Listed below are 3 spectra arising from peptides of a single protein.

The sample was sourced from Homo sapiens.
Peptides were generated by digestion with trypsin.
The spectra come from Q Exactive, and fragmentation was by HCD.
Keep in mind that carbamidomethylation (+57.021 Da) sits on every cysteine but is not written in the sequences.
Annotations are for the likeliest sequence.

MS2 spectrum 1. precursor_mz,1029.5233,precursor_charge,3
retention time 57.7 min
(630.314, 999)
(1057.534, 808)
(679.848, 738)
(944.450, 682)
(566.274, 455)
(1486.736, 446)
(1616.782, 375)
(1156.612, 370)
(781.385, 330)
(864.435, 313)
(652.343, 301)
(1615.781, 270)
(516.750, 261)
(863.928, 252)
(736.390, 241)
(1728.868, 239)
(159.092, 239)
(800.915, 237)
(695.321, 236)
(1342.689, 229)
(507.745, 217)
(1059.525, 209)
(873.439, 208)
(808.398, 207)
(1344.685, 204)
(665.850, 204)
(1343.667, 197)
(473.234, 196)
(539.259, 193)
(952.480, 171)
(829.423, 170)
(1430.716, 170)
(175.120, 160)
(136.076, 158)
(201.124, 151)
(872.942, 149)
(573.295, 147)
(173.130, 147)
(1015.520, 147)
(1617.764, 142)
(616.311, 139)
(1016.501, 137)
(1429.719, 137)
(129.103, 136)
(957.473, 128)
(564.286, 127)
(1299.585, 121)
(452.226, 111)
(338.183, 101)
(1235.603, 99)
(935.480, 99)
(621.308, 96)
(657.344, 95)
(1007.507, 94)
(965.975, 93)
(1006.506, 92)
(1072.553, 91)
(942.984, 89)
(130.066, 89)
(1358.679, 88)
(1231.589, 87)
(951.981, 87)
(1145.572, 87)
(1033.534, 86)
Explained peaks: b10++ 630.314; y8+ 1057.534; b11++ 679.848; y7+ 944.450; b4+ 566.274; y12+ 1486.736; y13+ 13C 1616.782; y9+ 1156.612; y6+ 781.385; b15-NH3++ 864.435; y5+ 652.343; y13+ 1615.781; b8++ 516.750; b15-H2O++ 863.928; b12++ 736.390; y14+ 1728.868; imm. W 159.092; b13++ 800.915; b5+ 695.321; y10+ 1342.689; b8-H2O++ 507.745; b15++ 13C 873.439; b6+ 808.398; b7++ 473.234; y4+ 539.259; b14++ 829.423; y11+ 13C 1430.716; y1+ 175.120; imm. Y 136.076; int(SL) 201.124; b15++ 872.942; b9++ 573.295; int(SL-CO) 173.130; b17++ 1015.520; y11+ 1429.719; b16-NH3++ 957.473; b9-H2O++ 564.286; y3+ 452.226; y2+ 338.183; b10-H2O++ 621.308; b16++ 965.975; b17-H2O++ 1006.506; b11+ 1358.679; b9+ 1145.572
Assignment: FRFN[Deamidated]EIHSLNVLEGSWVLYELSNYR [0.98]

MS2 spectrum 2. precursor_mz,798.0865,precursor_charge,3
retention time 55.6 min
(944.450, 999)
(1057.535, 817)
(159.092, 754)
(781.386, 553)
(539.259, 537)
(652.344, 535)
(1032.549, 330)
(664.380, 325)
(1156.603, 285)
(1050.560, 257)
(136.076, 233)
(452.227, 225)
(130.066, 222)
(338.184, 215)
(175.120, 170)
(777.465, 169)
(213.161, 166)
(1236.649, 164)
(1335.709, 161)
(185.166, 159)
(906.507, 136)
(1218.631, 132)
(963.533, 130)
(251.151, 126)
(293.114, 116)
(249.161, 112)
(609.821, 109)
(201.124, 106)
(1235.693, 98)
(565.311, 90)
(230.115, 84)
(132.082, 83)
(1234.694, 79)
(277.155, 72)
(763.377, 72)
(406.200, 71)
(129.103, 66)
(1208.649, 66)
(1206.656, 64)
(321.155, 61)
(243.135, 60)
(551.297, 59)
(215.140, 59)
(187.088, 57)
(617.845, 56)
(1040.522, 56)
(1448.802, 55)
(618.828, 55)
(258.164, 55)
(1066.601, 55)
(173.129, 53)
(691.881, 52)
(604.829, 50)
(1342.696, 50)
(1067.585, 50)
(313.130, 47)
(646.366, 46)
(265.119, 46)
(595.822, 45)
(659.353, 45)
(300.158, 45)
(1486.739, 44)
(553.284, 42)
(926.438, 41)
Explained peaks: y7+ 944.450; y8+ 1057.535; imm. W 159.092; y6+ 781.386; y4+ 539.259; y5+ 652.344; b10-H2O+ 1032.549; b6+ 664.380; y9+ 1156.603; b10+ 1050.560; imm. Y 136.076; y3+ 452.227; b3+ 338.184; y1+ 175.120; b7+ 777.465; int(VL) 213.161; b11+ 1236.649; b12+ 1335.709; int(VL-CO) 185.166; b8+ 906.507; b11-H2O+ 1218.631; b9+ 963.533; b2+ 251.151; int(YE) 293.114; int(LY-CO) 249.161; b11-H2O++ 609.821; int(SL) 201.124; b5+ 565.311; int(LY) 277.155; y6-H2O+ 763.377; int(LYE) 406.200; a11+ 1208.649; y2-NH3+ 321.155; int(LE) 243.135; int(LE-CO) 215.140; b13+ 1448.802; b11++ 618.828; int(SL-CO) 173.129; y10+ 1342.696; b6-H2O+ 646.366; int(YE-CO) 265.119; b12-H2O++ 659.353; int(LEG) 300.158; y12+ 1486.739; y7-H2O+ 926.438
Assignment: IHSLNVLEGSWVLYELSNYR [0.99]

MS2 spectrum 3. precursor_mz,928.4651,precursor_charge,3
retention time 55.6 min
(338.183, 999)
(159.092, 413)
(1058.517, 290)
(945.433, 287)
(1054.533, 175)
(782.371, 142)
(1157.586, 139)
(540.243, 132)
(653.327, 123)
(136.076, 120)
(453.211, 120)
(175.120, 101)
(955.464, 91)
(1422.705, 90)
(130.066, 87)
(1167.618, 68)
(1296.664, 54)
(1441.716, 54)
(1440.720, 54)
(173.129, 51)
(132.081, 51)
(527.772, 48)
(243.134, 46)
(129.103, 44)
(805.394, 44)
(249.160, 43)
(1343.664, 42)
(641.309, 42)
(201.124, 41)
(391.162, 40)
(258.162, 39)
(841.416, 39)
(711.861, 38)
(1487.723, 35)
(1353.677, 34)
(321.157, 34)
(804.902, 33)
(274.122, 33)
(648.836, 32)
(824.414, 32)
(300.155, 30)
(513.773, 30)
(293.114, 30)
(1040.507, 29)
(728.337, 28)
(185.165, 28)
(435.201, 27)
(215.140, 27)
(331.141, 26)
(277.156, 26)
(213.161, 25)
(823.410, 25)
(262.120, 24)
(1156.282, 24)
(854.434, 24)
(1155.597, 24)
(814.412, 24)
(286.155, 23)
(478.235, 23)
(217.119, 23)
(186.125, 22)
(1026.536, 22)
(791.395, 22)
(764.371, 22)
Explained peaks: y2+ 338.183; imm. W 159.092; y8+ 1058.517; y7+ 945.433; b9+ 1054.533; y6+ 782.371; y9+ 1157.586; y4+ 540.243; y5+ 653.327; imm. Y 136.076; y3+ 453.211; y1+ 175.120; b8+ 955.464; b13-H2O+ 1422.705; b10+ 1167.618; b11+ 1296.664; b13+ 13C 1441.716; b13+ 1440.720; int(SL-CO) 173.129; b9++ 527.772; int(EI) 243.134; b14-NH3++ 805.394; int(LY-CO) 249.160; y10+ 1343.664; b5+ 641.309; int(SL) 201.124; b3+ 391.162; int(WV-CO) 258.162; b7+ 841.416; b13-H2O++ 711.861; y12+ 1487.723; b12+ 1353.677; b5++ 321.157; b14-H2O++ 804.902; int(SW) 274.122; b11++ 648.836; int(LEG) 300.155; int(YE) 293.114; y8-H2O+ 1040.507; b6+ 728.337; int(VL-CO) 185.165; y3-H2O+ 435.201; int(EI-CO) 215.140; int(GSW) 331.141; int(LY) 277.156; int(VL) 213.161; b7-H2O+ 823.410; b2+ 262.120; b15-H2O++ 854.434; int(WV) 286.155; b8++ 478.235; a9+ 1026.536
Assignment: FNEIHSLNVLEGSWVLYELSN[Deamidated]YR [0.99]

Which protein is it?
Gamma-crystallin D (CRYGD, P07320).

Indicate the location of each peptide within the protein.
FRFNEIHSLNVLEGSWVLYELSNYR (116-140), FNEIHSLNVLEGSWVLYELSNYR (118-140), IHSLNVLEGSWVLYELSNYR (121-140).

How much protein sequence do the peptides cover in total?
25 of 174 residues (14%).